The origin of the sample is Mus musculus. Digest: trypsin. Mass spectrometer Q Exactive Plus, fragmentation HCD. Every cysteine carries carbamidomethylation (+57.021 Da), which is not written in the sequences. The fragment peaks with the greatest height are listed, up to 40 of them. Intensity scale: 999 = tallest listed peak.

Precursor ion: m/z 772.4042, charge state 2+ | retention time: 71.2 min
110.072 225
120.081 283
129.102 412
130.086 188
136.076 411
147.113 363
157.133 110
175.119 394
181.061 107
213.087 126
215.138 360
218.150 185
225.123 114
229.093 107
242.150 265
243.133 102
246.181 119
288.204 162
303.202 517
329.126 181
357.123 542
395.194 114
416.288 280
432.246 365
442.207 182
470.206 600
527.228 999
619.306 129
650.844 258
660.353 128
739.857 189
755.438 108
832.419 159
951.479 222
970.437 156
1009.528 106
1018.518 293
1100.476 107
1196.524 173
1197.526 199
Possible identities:
1. ALNNLSVNVENQTK - likely
Peaks accounted for: 129.102 is y1-H2O, 130.086 is y1-NH3, 147.113 is y1, 157.133 is a2, 619.306 is y5, 832.419 is y7, 1018.518 is y9